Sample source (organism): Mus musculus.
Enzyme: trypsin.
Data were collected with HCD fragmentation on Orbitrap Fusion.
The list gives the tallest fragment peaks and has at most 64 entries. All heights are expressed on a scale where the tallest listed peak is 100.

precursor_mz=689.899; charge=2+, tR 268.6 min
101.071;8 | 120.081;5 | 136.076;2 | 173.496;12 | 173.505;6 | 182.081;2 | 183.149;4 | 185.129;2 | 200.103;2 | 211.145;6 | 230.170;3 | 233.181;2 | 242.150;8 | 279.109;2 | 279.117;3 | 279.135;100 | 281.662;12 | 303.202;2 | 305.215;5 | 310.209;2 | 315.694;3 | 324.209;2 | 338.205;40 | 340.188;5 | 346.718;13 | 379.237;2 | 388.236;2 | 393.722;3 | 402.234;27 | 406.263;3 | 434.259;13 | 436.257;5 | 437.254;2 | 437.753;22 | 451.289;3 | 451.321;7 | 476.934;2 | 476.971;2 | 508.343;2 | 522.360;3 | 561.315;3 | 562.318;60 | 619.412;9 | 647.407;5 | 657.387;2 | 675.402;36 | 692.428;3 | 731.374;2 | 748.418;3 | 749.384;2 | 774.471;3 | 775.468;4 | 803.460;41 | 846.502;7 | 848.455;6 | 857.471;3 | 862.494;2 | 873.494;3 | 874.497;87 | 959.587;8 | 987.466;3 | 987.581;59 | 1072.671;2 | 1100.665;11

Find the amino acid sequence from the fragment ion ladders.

With a charge of 2+, the precursor at m/z 689.899 amounts to 1377.783 Da as a neutral molecule.

b ions: N-terminus first, starting mass one proton (1.007):
b1 434.259: +433.252 = E with the terminal +304.21
b2 562.318: +128.059 = Q
b3 675.402: +113.084 = L/I
b4 803.460: +128.058 = Q
b5 874.497: +71.037 = A
b6 987.581: +113.084 = L/I
b7 1100.665: +113.084 = L/I
MH+ minus water minus the last b ion: 260.12 = a mass that would fit L/I + M(+15.99), or P + Y

So far the sequence reads [+304.2071]-EQLQALL<gap 260.12>, with masses in place of the unread parts. Each L may be isoleucine.

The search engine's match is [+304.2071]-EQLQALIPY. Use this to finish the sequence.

Gap 260.12 -> PY (260.116)
The whole peptide comes to 1377.783 Da, against 1377.783 measured.

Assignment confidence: 0.99
Peak assignments: 279.135 y2; 874.497 b5; 562.318 b2; 987.581 b6; 803.460 b4; 675.402 b3; 434.259 b1; 1100.665 b7; 242.150 internal-QL; 101.071 imm(Q); 959.587 a6; 846.502 a5; 211.145 internal-IP; 647.407 a3; 305.215 whole tag; 775.468 a4; 183.149 internal-IP-CO; 857.471 b5-NH3; 406.263 a1; 200.103 internal-QA; 136.076 imm(Y); 182.081 y1; 1072.671 a7; 657.387 b3-H2O; 185.129 internal-AL